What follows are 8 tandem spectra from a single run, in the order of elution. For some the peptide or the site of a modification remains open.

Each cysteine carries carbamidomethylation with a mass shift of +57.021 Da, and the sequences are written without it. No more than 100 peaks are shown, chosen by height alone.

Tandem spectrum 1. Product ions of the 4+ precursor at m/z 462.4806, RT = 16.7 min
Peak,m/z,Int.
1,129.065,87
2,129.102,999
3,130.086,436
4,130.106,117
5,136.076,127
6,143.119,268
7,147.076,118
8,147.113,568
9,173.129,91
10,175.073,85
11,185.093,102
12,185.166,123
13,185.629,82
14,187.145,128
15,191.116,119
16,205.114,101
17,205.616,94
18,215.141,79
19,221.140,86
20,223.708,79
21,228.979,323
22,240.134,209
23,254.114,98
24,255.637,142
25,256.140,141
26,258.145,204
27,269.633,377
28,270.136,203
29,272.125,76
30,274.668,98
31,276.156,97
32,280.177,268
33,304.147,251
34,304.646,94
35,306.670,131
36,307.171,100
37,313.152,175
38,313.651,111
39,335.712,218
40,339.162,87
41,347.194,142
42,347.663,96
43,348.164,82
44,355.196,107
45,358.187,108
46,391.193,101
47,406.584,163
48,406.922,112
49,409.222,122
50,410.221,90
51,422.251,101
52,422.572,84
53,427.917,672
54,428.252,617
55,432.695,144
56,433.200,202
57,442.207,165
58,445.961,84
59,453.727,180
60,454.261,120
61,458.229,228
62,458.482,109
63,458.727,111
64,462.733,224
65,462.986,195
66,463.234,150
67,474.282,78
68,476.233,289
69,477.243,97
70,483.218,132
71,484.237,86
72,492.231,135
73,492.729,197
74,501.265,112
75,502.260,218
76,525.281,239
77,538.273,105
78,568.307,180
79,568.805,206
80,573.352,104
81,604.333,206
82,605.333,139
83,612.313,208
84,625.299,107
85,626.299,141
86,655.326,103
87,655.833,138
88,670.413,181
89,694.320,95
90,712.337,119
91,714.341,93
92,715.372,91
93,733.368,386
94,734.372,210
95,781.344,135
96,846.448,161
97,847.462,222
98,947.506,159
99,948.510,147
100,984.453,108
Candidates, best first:
1) K[Methyl]HEESSSTTLEKEAEK (confidence 0.90)
What each peak is:
ion	m/z
y_1-H2O	129.102
y_1-NH3	130.086
y_1-H2O M+1	130.106
y_1	147.113
b_3²⁺	205.114
y_2-H2O	258.145
b_4²⁺	269.633
b_4²⁺ M+1	270.136
y_2	276.156
b_2	280.177
b_5-H2O²⁺	304.147
b_5-H2O²⁺ M+1	304.646
b_5²⁺	313.152
b_5²⁺ M+1	313.651
y_3	347.194
b_6-H2O²⁺	347.663
b_6-H2O²⁺ M+1	348.164
y_6-H2O²⁺	358.187
b_3	409.222
parent-NH3⁴⁺	458.229
parent-NH3⁴⁺ M+1	458.482
y_4	476.233
b_9-H2O²⁺	492.231
b_4	538.273
y_10²⁺	568.307
y_10²⁺ M+1	568.805
y_5	604.333
y_5 M+1	605.333
b_5	625.299
y_12²⁺	655.326
y_12²⁺ M+1	655.833
b_6-H2O	694.320
b_6	712.337
y_6-H2O	715.372
y_6	733.368
y_6 M+1	734.372
b_7-H2O	781.344
y_7	846.448
y_8	947.506
y_8 M+1	948.510

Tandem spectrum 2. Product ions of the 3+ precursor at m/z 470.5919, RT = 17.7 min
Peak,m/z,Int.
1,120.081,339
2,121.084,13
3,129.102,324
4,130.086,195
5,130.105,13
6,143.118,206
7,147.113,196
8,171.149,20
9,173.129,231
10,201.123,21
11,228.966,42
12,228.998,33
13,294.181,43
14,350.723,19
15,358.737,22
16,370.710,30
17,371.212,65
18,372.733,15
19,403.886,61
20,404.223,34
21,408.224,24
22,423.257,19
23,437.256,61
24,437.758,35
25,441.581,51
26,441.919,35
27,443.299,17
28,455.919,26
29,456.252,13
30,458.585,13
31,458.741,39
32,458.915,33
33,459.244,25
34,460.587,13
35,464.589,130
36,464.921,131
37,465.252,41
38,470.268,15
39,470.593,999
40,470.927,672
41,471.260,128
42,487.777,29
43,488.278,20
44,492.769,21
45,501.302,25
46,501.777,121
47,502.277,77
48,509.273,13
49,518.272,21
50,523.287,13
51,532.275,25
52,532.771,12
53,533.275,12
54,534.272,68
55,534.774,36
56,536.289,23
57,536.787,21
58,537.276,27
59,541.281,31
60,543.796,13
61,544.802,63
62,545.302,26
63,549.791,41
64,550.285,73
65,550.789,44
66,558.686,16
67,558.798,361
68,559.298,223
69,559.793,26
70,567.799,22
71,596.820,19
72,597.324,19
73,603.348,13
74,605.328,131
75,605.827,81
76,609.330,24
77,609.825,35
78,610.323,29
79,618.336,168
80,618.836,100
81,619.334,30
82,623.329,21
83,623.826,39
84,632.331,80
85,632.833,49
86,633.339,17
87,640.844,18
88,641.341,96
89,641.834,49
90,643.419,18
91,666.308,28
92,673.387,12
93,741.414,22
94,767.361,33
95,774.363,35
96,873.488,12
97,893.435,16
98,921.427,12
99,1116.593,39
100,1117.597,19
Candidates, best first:
1) SLK[Methyl]GTK[Methyl]TEENFK (confidence 0.90)
What each peak is:
ion	m/z
imm. F	120.081
imm. F M+1	121.084
y_1-H2O	129.102
y_1-NH3	130.086
y_1-H2O M+1	130.105
y_1	147.113
a_2	173.129
b_2	201.123
y_2	294.181
b_7²⁺	372.733
y_10³⁺	403.886
y_10³⁺ M+1	404.223
y_3	408.224
b_8²⁺	437.256
b_8²⁺ M+1	437.758
y_11³⁺	441.581
y_11³⁺ M+1	441.919
int(K[Methyl]GTK[Methyl])	443.299
parent-H2O³⁺	464.589
parent-NH3³⁺	464.921
parent-NH3³⁺ M+1	465.252
parent³⁺	470.593
parent³⁺ M+1	470.927
parent³⁺ M+2	471.260
b_9-H2O²⁺	492.769
b_5	501.302
b_9²⁺	501.777
b_9²⁺ M+1	502.277
y_9²⁺	534.272
y_9²⁺ M+1	534.774
y_4	537.276
b_10-H2O²⁺	549.791
b_10-NH3²⁺	550.285
b_10-NH3²⁺ M+1	550.789
b_10²⁺	558.798
b_10²⁺ M+1	559.298
y_10-NH3²⁺	596.820
y_10-NH3²⁺ M+1	597.324
y_10²⁺	605.328
y_10²⁺ M+1	605.827
b_11-H2O²⁺	623.329
b_11-NH3²⁺	623.826
b_11²⁺	632.331
b_11²⁺ M+1	632.833
b_11²⁺ M+2	633.339
b_6	643.419
y_5	666.308
y_6	767.361
b_10	1116.593
b_10 M+1	1117.597

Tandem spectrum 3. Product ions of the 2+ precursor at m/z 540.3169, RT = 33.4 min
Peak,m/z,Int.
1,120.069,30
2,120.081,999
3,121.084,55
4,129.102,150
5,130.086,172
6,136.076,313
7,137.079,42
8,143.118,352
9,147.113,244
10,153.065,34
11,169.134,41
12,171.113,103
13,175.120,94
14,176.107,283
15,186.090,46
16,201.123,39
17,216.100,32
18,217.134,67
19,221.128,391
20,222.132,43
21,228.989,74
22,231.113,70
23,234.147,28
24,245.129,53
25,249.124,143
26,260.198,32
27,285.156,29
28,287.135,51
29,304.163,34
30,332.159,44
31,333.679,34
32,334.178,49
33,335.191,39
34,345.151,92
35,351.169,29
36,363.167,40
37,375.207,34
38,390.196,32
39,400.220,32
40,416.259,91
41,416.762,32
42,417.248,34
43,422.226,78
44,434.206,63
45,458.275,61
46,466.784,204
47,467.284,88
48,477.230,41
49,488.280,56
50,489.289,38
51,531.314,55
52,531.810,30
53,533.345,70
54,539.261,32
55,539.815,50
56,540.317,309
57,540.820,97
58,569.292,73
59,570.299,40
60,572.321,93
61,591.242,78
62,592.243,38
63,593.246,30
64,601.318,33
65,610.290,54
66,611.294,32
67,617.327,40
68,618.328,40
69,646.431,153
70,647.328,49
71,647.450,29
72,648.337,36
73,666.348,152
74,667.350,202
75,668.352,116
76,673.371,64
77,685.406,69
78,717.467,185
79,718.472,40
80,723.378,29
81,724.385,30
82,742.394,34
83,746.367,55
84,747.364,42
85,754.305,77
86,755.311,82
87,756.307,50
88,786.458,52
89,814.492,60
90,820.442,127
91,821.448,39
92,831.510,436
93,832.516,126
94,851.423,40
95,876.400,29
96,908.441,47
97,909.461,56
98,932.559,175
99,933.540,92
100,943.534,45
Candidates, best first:
1) FTNALK[Methyl]MLK (confidence 0.90)
What each peak is:
ion	m/z
imm. F	120.081
imm. F M+1	121.084
y_1-H2O	129.102
y_1-NH3	130.086
y_1	147.113
int(TN)	216.100
a_2	221.128
a_2 M+1	222.132
b_2-H2O	231.113
b_2	249.124
y_2	260.198
int(TNA)	287.135
b_3-H2O	345.151
b_3	363.167
int(TNAL)	400.220
y_7²⁺	416.259
y_7²⁺ M+1	416.762
b_4	434.206
y_8-NH3²⁺	458.275
y_8²⁺	466.784
y_8²⁺ M+1	467.284
parent-H2O²⁺	531.314
parent-NH3²⁺	531.810
y_4	533.345
parent²⁺	540.317
parent²⁺ M+1	540.820
y_5	646.431
y_6	717.467
y_6 M+1	718.472
y_7-NH3	814.492
b_7	820.442
b_7 M+1	821.448
y_7	831.510
y_7 M+1	832.516
y_8	932.559
b_8	933.540

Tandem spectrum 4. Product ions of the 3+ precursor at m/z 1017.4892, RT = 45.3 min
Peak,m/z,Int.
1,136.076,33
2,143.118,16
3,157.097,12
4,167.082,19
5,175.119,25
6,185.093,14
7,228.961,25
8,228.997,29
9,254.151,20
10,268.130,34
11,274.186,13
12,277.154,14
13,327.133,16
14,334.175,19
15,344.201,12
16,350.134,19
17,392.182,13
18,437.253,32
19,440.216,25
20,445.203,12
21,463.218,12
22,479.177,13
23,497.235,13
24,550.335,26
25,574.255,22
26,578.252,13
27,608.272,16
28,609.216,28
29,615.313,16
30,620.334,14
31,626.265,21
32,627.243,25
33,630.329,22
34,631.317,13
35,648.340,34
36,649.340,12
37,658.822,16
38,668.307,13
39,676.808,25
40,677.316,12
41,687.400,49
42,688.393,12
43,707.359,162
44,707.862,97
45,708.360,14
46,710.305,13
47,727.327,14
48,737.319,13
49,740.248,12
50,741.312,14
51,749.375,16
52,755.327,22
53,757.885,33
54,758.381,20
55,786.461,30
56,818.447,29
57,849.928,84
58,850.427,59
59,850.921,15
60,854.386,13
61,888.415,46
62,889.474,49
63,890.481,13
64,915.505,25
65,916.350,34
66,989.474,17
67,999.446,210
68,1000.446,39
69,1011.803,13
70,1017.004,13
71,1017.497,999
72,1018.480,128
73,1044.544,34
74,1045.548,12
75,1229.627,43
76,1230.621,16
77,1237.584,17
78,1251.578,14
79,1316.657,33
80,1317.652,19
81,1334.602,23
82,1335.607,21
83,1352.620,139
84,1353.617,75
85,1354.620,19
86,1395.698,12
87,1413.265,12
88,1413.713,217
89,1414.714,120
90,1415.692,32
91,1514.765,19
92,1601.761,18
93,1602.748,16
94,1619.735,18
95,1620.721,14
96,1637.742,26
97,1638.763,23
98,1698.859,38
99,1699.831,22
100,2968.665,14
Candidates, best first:
1) EK[Methyl]GYGVGLACSTDPSTPSGQEEVHLYVR (confidence 0.65)
2) E[Methyl]KGYGVGLACSTDPSTPSGQEEVHLYVR (confidence 0.20)
Same sequence; the site is what is uncertain.
What each peak is (first sequence):
ion	m/z
imm. Y	136.076
int(GV)	157.097
int(PS-H2O)	167.082
y_1	175.119
int(PS)	185.093
b_2-H2O	254.151
y_2	274.186
int(LY)	277.154
y_5²⁺	344.201
y_3	437.253
y_4	550.335
y_10²⁺	615.313
b_6-H2O	630.329
b_6-NH3	631.317
b_6	648.340
b_6 M+1	649.340
y_11²⁺	658.822
b_13-NH3²⁺	668.307
b_13²⁺	676.808
b_13²⁺ M+1	677.316
y_5	687.400
y_12²⁺	707.359
y_12²⁺ M+1	707.862
y_12²⁺ M+2	708.360
y_13-NH3²⁺	749.375
y_13²⁺	757.885
y_13²⁺ M+1	758.381
y_6	786.461
b_8	818.447
y_15²⁺	849.928
y_15²⁺ M+1	850.427
y_15²⁺ M+2	850.921
b_9	889.474
b_9 M+1	890.481
y_7	915.505
parent-NH3³⁺	1011.803
y_8	1044.544
y_8 M+1	1045.548
y_10	1229.627
y_10 M+1	1230.621
b_12	1237.584
y_23²⁺	1251.578
y_11	1316.657
y_11 M+1	1317.652
b_13-H2O	1334.602
b_13-H2O M+1	1335.607
b_13	1352.620
b_13 M+1	1353.617
b_13 M+2	1354.620
y_12-H2O	1395.698
y_12	1413.713
y_12 M+1	1414.714
y_13	1514.765
y_14	1601.761
b_16-H2O	1619.735
b_16	1637.742
y_15	1698.859

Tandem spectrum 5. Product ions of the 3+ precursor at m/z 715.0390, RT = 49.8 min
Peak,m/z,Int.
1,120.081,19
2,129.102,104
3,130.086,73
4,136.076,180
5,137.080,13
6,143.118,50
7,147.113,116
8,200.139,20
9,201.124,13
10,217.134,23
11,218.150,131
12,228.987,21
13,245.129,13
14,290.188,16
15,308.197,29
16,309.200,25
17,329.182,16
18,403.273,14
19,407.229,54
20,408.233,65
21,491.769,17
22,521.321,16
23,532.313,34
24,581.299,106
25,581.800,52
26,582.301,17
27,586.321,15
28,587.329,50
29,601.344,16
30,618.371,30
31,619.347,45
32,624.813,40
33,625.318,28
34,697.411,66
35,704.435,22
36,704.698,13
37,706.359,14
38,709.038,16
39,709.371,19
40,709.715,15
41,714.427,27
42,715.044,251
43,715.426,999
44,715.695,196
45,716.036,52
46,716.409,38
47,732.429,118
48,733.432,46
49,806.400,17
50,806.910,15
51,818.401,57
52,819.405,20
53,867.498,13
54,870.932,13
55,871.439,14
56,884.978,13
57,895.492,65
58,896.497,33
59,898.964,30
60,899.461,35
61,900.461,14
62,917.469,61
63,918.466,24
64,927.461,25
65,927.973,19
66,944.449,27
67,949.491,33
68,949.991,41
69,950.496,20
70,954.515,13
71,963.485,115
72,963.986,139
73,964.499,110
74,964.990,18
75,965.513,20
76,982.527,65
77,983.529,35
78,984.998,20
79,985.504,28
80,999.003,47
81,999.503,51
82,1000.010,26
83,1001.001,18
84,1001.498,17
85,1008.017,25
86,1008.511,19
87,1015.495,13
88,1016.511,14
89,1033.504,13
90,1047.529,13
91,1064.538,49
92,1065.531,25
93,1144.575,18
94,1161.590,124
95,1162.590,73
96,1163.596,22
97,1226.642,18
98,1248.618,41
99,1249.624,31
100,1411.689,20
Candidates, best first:
1) K[Methyl]FLESLYSPFVGREEEAK (confidence 0.90)
What each peak is:
ion	m/z
imm. F	120.081
y_1-H2O	129.102
y_1-NH3	130.086
imm. Y	136.076
imm. Y M+1	137.080
y_1	147.113
y_2-H2O	200.139
y_2-NH3	201.124
int(PF-CO)	217.134
y_2	218.150
int(PF)	245.129
b_2	290.188
y_3-H2O	329.182
b_3	403.273
b_8²⁺	491.769
b_4	532.313
y_10²⁺	581.299
y_10²⁺ M+1	581.800
y_10²⁺ M+2	582.301
b_5	619.347
y_11²⁺	624.813
y_11²⁺ M+1	625.318
a_6	704.435
parent-H2O³⁺	709.038
parent-H2O³⁺ M+1	709.371
parent³⁺	715.044
b_6	732.429
b_6 M+1	733.432
y_14²⁺	806.400
y_7	818.401
y_7 M+1	819.405
a_7	867.498
y_15²⁺	870.932
y_15²⁺ M+1	871.439
b_7	895.492
b_7 M+1	896.497
b_15²⁺	898.964
b_15²⁺ M+1	899.461
y_8	917.469
y_8 M+1	918.466
y_16²⁺	927.461
b_16²⁺	963.485
b_16²⁺ M+1	963.986
b_8	982.527
b_8 M+1	983.529
b_17²⁺	999.003
b_17²⁺ M+1	999.503
b_17²⁺ M+2	1000.010
y_17²⁺	1001.001
y_17²⁺ M+1	1001.498
y_9	1064.538
y_10-NH3	1144.575
y_10	1161.590
y_10 M+1	1162.590
y_10 M+2	1163.596
b_10	1226.642
y_11	1248.618
y_11 M+1	1249.624
y_12	1411.689

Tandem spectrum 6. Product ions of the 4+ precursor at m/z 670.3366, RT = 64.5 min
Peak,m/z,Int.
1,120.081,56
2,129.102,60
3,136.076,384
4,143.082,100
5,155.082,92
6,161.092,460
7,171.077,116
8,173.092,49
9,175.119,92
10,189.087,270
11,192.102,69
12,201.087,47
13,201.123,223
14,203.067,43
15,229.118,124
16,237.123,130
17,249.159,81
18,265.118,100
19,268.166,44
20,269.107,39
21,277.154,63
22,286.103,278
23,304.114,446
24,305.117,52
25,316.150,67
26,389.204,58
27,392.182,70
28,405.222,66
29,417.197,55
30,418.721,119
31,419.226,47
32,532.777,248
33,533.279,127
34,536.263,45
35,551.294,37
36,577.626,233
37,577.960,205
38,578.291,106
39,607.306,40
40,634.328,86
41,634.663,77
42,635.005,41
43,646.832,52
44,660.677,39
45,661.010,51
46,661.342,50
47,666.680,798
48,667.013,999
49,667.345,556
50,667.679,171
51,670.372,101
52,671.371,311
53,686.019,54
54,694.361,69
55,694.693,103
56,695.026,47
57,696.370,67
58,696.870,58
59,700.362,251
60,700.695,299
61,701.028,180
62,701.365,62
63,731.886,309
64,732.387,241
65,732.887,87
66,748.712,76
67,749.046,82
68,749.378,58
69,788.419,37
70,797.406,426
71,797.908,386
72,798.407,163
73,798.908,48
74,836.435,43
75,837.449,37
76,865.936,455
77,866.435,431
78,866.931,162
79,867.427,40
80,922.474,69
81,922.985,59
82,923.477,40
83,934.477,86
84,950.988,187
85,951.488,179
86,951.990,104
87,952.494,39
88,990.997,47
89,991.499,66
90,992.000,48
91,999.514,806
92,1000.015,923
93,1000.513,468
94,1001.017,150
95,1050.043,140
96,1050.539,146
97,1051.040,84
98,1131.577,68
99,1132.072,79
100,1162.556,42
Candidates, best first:
1) TSDLYTPGIHMAVLDLDKET[Formyl]GFAR (confidence 0.35)
What each peak is:
ion	m/z
imm. F	120.081
imm. Y	136.076
int(PG)	155.082
a_2	161.092
b_2-H2O	171.077
y_1	175.119
b_2	189.087
int(DL-CO)	201.123
int(SD)	203.067
int(DL)	229.118
int(YT-CO)	237.123
int(YT)	265.118
int(PGI)	268.166
int(HM)	269.107
b_3-H2O	286.103
b_3	304.114
b_3 M+1	305.117
a_4	389.204
int(DLY)	392.182
b_4	417.197
y_7²⁺	418.721
y_7²⁺ M+1	419.226
y_9²⁺	532.777
y_9²⁺ M+1	533.279
y_15³⁺	577.626
y_15³⁺ M+1	577.960
y_15³⁺ M+2	578.291
int(PGIHMA)	607.306
y_17³⁺	634.328
y_17³⁺ M+1	634.663
y_11²⁺	646.832
y_18³⁺	666.680
y_18³⁺ M+1	667.013
y_18³⁺ M+2	667.345
y_18³⁺ M+3	667.679
y_12²⁺	696.370
y_12²⁺ M+1	696.870
y_19³⁺	700.362
y_19³⁺ M+1	700.695
y_19³⁺ M+2	701.028
y_19³⁺ M+3	701.365
y_13²⁺	731.886
y_13²⁺ M+1	732.387
y_13²⁺ M+2	732.887
y_14²⁺	797.406
y_14²⁺ M+1	797.908
y_14²⁺ M+2	798.407
y_14²⁺ M+3	798.908
y_7	836.435
y_15²⁺	865.936
y_15²⁺ M+1	866.435
y_15²⁺ M+2	866.931
y_15²⁺ M+3	867.427
y_16²⁺	922.474
y_17²⁺	950.988
y_17²⁺ M+1	951.488
y_17²⁺ M+2	951.990
y_17²⁺ M+3	952.494
y_18-NH3²⁺	990.997
y_18-NH3²⁺ M+1	991.499
y_18-NH3²⁺ M+2	992.000
y_18²⁺	999.514
y_18²⁺ M+1	1000.015
y_18²⁺ M+2	1000.513
y_18²⁺ M+3	1001.017
y_19²⁺	1050.043
y_19²⁺ M+1	1050.539
y_19²⁺ M+2	1051.040
y_20²⁺	1131.577
y_20²⁺ M+1	1132.072
y_10-NH3	1162.556

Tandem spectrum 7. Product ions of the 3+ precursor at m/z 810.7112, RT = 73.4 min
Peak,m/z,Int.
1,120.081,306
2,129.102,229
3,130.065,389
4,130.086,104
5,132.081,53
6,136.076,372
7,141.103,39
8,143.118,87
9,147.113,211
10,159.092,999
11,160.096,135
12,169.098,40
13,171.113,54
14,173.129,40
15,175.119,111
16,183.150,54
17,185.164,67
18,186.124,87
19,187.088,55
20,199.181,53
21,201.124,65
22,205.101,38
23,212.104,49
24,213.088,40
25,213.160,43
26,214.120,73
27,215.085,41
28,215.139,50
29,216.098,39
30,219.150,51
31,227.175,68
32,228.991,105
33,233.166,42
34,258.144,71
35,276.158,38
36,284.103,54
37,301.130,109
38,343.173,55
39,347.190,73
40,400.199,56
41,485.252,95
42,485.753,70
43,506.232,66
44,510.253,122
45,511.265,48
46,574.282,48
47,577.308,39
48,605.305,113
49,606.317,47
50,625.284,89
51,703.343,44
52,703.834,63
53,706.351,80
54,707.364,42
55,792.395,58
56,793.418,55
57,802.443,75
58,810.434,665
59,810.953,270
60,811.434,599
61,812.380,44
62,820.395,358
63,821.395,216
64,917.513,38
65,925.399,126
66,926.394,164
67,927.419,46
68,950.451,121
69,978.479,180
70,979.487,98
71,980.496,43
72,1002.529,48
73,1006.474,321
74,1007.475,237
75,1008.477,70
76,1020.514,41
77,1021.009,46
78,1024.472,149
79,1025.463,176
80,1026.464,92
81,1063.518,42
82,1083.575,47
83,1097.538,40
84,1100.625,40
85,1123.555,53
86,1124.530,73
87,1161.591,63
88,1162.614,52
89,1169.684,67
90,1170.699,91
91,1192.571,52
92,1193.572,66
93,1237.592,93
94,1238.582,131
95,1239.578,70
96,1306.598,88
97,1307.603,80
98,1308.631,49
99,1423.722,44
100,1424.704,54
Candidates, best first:
1) RADYVTNWWNVVN[Deamidated]WDYAEK (confidence 0.90)
What each peak is:
ion	m/z
y_1-H2O	129.102
y_1-NH3	130.086
imm. Y	136.076
y_1	147.113
imm. W	159.092
imm. W M+1	160.096
int(VT-CO)	173.129
int(NV-CO)	186.124
int(VT)	201.124
int(NV)	214.120
int(TN)	216.098
y_2-H2O	258.144
y_2	276.158
int(NW)	301.130
b_3	343.173
y_3	347.190
int(WNV)	400.199
b_4	506.232
y_4	510.253
a_5	577.308
b_5	605.305
y_5	625.284
b_11²⁺	703.343
y_11-H2O²⁺	703.834
b_6	706.351
b_7	820.395
b_7 M+1	821.395
y_7	926.394
a_8	978.479
a_8 M+1	979.487
a_8 M+2	980.496
b_8	1006.474
b_8 M+1	1007.475
b_8 M+2	1008.477
y_8	1025.463
y_8 M+1	1026.464
y_9	1124.530
b_9	1192.571
b_9 M+1	1193.572
y_10	1238.582
y_10 M+1	1239.578
b_10	1306.598
b_10 M+1	1307.603

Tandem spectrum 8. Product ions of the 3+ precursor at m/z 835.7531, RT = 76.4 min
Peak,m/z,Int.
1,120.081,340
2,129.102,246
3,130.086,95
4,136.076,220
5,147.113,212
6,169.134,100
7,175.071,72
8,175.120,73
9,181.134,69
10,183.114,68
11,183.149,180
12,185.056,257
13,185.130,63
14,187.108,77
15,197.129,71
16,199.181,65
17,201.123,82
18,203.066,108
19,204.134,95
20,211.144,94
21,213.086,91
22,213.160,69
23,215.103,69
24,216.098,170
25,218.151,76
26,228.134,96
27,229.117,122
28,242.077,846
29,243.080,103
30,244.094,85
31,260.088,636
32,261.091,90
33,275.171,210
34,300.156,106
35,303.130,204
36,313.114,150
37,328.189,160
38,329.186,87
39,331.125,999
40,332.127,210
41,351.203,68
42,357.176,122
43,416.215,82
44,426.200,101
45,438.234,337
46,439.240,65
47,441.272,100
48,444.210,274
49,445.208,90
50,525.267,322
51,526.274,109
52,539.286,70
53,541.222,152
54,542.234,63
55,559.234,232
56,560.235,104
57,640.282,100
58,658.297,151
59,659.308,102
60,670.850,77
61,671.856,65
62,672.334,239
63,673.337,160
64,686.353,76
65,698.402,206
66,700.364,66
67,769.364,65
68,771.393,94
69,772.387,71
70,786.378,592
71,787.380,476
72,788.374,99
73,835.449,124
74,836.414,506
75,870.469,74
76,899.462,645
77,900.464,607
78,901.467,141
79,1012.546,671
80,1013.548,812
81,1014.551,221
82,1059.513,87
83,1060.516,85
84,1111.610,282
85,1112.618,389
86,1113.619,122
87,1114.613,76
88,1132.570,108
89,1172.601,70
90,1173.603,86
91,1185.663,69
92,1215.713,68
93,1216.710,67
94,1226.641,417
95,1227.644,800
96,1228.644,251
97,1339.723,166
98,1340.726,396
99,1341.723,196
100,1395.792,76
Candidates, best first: unidentified

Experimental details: Sample conditions: organism: Metallosphaera javensis and Candidatus Micrarchaeota ARM-1; material: whole cells; treatment: co-culture with symbiont ARM-1. enzyme=trypsin. Run on Orbitrap Exploris 480, fragmented with HCD.